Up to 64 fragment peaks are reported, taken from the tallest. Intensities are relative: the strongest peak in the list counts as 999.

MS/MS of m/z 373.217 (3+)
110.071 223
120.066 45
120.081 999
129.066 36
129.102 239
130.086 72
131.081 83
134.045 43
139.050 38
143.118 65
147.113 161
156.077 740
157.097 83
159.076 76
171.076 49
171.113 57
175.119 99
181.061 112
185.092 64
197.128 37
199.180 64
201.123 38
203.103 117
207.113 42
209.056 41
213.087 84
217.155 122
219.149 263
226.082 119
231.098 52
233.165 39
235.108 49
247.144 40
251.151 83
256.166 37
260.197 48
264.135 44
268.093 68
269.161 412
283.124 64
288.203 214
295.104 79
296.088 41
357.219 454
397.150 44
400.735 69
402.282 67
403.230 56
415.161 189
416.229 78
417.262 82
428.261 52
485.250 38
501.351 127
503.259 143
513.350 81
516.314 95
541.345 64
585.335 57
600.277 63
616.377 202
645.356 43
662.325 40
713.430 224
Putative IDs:
* FVASPDVVRK [confident]
Matched intensity: 38%
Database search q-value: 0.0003
Measured neutral mass: 1116.629 Da
Peak identities:
y1: 147.113
y3: 402.282
y4: 501.351
y5: 616.377
y6: 713.430
y6^2: 357.219
y7^2: 400.735
b2: 247.144
y1-H2O: 129.102
y1-NH3: 130.086
a2: 219.149
imm(F): 120.081

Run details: Proteins were subjected to digestion with trypsin. Recorded with HCD fragmentation (instrument: Orbitrap Exploris 480).